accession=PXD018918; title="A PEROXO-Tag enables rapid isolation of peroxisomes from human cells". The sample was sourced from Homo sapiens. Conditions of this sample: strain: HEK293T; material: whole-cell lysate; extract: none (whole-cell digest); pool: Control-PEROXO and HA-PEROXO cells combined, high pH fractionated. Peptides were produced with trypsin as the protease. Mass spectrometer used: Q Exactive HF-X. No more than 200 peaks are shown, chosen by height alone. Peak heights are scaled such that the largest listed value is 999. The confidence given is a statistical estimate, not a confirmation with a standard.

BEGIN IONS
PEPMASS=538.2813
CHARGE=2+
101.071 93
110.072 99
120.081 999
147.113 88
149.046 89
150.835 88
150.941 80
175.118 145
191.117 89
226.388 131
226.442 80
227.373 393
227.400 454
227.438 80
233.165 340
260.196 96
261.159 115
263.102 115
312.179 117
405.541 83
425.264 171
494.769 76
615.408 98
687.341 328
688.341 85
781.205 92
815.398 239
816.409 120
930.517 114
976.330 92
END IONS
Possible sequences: {"LFQC(mmts)LLHR": 0.98}
Backbone bonds with an ion: 5 of 7 | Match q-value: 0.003 | Neutral mass: 1074.548 Da | Stretches of unproven order: L1-F2, C4-L5
Peak annotations: 101.07 -> Imm-Q; 110.07 -> Imm-H; 120.08 -> Imm-F; 175.12 -> y1; 233.17 -> a2; 261.16 -> b2; 312.18 -> y2; 425.26 -> y3; 687.34 -> y5; 688.34 -> y5 M+1; 815.40 -> y6